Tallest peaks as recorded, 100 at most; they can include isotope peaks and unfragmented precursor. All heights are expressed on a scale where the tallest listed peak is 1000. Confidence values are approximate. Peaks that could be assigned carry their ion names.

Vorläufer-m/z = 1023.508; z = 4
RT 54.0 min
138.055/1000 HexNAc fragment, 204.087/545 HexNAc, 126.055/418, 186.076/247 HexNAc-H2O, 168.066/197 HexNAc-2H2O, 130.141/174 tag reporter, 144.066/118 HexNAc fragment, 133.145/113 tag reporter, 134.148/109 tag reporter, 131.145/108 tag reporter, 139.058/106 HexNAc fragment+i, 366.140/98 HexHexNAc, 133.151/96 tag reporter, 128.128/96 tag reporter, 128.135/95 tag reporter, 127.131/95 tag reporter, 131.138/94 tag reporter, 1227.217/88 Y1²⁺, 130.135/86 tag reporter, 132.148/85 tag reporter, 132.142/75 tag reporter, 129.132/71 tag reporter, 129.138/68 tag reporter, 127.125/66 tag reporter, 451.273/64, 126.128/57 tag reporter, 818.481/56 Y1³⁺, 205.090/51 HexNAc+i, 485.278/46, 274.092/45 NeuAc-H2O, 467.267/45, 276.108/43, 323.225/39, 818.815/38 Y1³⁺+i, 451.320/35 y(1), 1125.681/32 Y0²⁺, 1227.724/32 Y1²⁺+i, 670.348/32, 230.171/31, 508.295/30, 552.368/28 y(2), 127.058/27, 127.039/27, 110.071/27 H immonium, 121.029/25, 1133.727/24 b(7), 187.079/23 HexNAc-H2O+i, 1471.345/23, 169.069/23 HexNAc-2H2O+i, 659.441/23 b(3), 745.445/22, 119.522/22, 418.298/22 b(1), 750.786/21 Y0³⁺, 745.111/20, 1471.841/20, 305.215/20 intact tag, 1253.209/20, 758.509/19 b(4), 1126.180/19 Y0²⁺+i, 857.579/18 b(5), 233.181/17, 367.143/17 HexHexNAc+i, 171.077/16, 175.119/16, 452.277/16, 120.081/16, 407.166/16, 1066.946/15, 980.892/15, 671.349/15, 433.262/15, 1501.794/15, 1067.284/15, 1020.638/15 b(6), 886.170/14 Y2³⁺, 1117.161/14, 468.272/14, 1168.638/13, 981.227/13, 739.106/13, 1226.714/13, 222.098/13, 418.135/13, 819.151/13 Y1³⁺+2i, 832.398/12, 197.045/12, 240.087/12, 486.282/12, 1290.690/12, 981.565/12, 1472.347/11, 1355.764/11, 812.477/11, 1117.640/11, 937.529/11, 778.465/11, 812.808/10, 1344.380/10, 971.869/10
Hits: {"[+304.2071]-LLQVVYLHSNNITK[+304.2071] carrying about 1841 Da of N-glycan of unsettled composition": 0.90}

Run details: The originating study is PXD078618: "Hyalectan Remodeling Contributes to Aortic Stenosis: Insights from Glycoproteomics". This one is from Homo sapiens. The sample: material: aortic valve leaflet; extract: guanidine HCl extract, glycopeptide enriched (HILIC-Z); multiplexed groups: control valve, noncalcified and calcified regions of diseased valve, pooled reference. Proteolysis was carried out with trypsin. Fragment spectra were generated by HCD and measured on Orbitrap Ascend.